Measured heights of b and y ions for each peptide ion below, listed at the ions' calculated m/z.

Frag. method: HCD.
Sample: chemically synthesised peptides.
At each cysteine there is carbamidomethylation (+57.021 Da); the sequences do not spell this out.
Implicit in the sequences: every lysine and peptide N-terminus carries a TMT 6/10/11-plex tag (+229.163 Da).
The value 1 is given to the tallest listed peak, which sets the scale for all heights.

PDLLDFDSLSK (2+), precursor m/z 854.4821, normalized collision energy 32
    442.250 ... 1.00 <b2>
    783.445 ... 0.78 <b5>
    663.424 ... 0.77 <y4>
    925.519 ... 0.54 <y6>
    1045.540 ... 0.46 <b7>
    376.276 ... 0.39 <y1>
    555.334 ... 0.31 <b3>
    463.308 ... 0.30 <y2>
    1266.714 ... 0.30 <y9>
    668.418 ... 0.26 <b4>
    1040.546 ... 0.24 <y7>
    1153.630 ... 0.16 <y8>
    778.451 ... 0.13 <y5>
    576.392 ... 0.09 <y3>
    930.513 ... 0.09 <b6>
    1332.688 ... 0.09 <b10>
    1132.572 ... 0.07 <b8>
    1245.656 ... 0.07 <b9>
    1381.741 ... 0.04 <y10>

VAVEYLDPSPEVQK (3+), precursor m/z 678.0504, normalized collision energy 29
    415.253 ... 1.00 <y5++>
    1019.561 ... 0.81 <b7>
    829.498 ... 0.48 <y5>
    791.450 ... 0.39 <b5>
    504.334 ... 0.36 <y2>
    628.387 ... 0.36 <b4>
    507.295 ... 0.30 <y7++>
    1013.583 ... 0.24 <y7>
    904.534 ... 0.23 <b6>
    603.403 ... 0.22 <y3>
    1203.646 ... 0.21 <b9>
    376.276 ... 0.20 <y1>
    499.344 ... 0.08 <b3>
    732.445 ... 0.08 <y4>
    916.530 ... 0.08 <y6>
    564.809 ... 0.04 <y8++>
    458.769 ... 0.03 <y6++>

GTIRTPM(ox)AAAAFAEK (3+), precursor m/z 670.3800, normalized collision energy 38
    576.355 ... 1.00 <y3>
    376.276 ... 0.65 <y1>
    723.424 ... 0.53 <y4>
    505.318 ... 0.52 <y2>
    794.461 ... 0.35 <y5>
    329.216 ... 0.24 <b4++>
    865.498 ... 0.21 <y6>
    643.858 ... 0.16 <b11++>
    501.323 ... 0.15 <b3>
    379.740 ... 0.14 <b5++>
    608.339 ... 0.13 <b10++>
    936.535 ... 0.09 <y7>
    388.239 ... 0.08 <b2>
    572.821 ... 0.08 <b9++>
    1007.572 ... 0.08 <y8>
    362.216 ... 0.07 <y4++>
    717.392 ... 0.06 <b12++>
    287.192 ... 0.05 <b1>
    501.784 ... 0.05 <b7++>
    537.302 ... 0.04 <b8++>
    657.424 ... 0.04 <b4>
    752.911 ... 0.04 <b13++>
    397.734 ... 0.03 <y5++>
    817.432 ... 0.03 <b14++>

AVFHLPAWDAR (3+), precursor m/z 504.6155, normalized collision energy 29
    342.705 ... 1.00 <b4++>
    715.352 ... 0.32 <y6>
    358.180 ... 0.29 <y6++>
    246.156 ... 0.24 <y2>
    547.344 ... 0.18 <b3>
    399.247 ... 0.16 <b5++>
    684.403 ... 0.10 <b4>
    797.487 ... 0.04 <b5>
    400.276 ... 0.03 <b2>
    547.262 ... 0.03 <y4>
    618.299 ... 0.03 <y5>
    633.845 ... 0.03 <b9++>
    175.119 ... 0.02 <y1>
    414.722 ... 0.02 <y7++>
    828.436 ... 0.02 <y7>
    361.183 ... 0.01 <y3>
    483.292 ... 0.01 <b7++>

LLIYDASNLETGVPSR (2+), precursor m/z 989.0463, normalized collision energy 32
    456.338 ... 1.00 <b2>
    343.254 ... 0.88 <b1>
    1130.580 ... 0.83 <y11>
    569.422 ... 0.75 <b3>
    847.513 ... 0.67 <b5>
    1408.670 ... 0.67 <y13>
    359.204 ... 0.40 <y3>
    1521.754 ... 0.40 <y14>
    1634.838 ... 0.38 <y15>
    616.341 ... 0.35 <y6>
    1245.607 ... 0.33 <y12>
    732.486 ... 0.21 <b4>
    175.119 ... 0.19 <y1>
    1059.543 ... 0.17 <y10>
    918.550 ... 0.15 <b6>
    1119.625 ... 0.12 <b8>
    1361.751 ... 0.12 <b10>
    515.294 ... 0.10 <y5>
    745.384 ... 0.10 <y7>
    1005.582 ... 0.10 <b7>
    1618.889 ... 0.10 <b13>
    858.468 ... 0.08 <y8>
    972.511 ... 0.08 <y9>
    1232.709 ... 0.08 <b9>
    458.272 ... 0.06 <y4>
    1519.821 ... 0.06 <b12>
    1462.799 ... 0.04 <b11>
    1802.974 ... 0.04 <b15>
    262.151 ... 0.02 <y2>

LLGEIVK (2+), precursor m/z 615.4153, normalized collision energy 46
    343.254 ... 1.00 <b1>
    642.402 ... 0.97 <b4>
    376.276 ... 0.69 <y1>
    475.344 ... 0.41 <y2>
    456.338 ... 0.30 <b2>
    513.360 ... 0.30 <b3>
    755.486 ... 0.23 <b5>
    774.492 ... 0.21 <y5>
    588.428 ... 0.20 <y3>
    887.576 ... 0.13 <y6>
    854.555 ... 0.06 <b6>
    717.471 ... 0.05 <y4>

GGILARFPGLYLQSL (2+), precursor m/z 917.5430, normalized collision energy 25
    808.480 ... 1.00 <b13++>
    851.996 ... 0.52 <b14++>
    744.450 ... 0.30 <b12++>
    890.498 ... 0.20 <y8>
    687.908 ... 0.17 <b11++>
    944.588 ... 0.16 <b7>
    457.297 ... 0.14 <b3>
    347.193 ... 0.11 <y3>
    797.519 ... 0.10 <b6>
    570.381 ... 0.09 <b4>
    1211.746 ... 0.09 <b10>
    641.418 ... 0.08 <b5>
    1374.810 ... 0.07 <b11>
    1487.894 ... 0.07 <b12>
    287.192 ... 0.06 <b1>
    606.377 ... 0.06 <b10++>
    1264.705 ... 0.06 <y11>
    219.134 ... 0.04 <y2>
    623.340 ... 0.04 <y5>
    1037.567 ... 0.04 <y9>
    1377.789 ... 0.04 <y12>
    132.102 ... 0.03 <y1>
    344.213 ... 0.03 <b2>
    460.277 ... 0.03 <y4>
    549.835 ... 0.03 <b9++>
    1615.952 ... 0.03 <b13>

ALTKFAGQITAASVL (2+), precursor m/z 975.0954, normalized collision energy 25
    860.014 ... 1.00 <b13++>
    816.498 ... 0.95 <b12++>
    780.979 ... 0.47 <b11++>
    909.548 ... 0.42 <b14++>
    745.461 ... 0.29 <b10++>
    694.937 ... 0.23 <b9++>
    638.395 ... 0.09 <b8++>
    1090.703 ... 0.04 <b6>
    1388.867 ... 0.04 <b9>
    301.207 ... 0.03 <b1>
    414.291 ... 0.03 <b2>
    561.324 ... 0.03 <y6>
    872.597 ... 0.03 <b4>
    1019.665 ... 0.03 <b5>
    1275.782 ... 0.03 <b8>
    231.170 ... 0.01 <y2>
    1489.914 ... 0.01 <b10>

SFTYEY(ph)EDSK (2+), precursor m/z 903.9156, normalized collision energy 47
    317.202 ... 1.00 <b1>
    463.308 ... 0.55 <y2>
    464.271 ... 0.41 <b2>
    565.318 ... 0.38 <b3>
    376.276 ... 0.27 <y1>
    857.424 ... 0.13 <b5>
    728.382 ... 0.10 <b4>
    578.335 ... 0.09 <y3>
    707.377 ... 0.04 <y4>
    950.407 ... 0.01 <y5>

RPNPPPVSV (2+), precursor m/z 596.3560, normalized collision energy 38
    396.240 ... 1.00 <b5++>
    444.766 ... 0.70 <b6++>
    494.301 ... 0.43 <b7++>
    347.714 ... 0.30 <b4++>
    537.817 ... 0.23 <b8++>
    597.367 ... 0.23 <b3>
    595.345 ... 0.22 <y6>
    498.292 ... 0.19 <y5>
    205.118 ... 0.18 <y2>
    386.271 ... 0.11 <b1>
    987.594 ... 0.07 <b7>
    694.420 ... 0.05 <b4>
    118.086 ... 0.04 <y1>
    401.239 ... 0.04 <y4>
    1074.626 ... 0.02 <b8>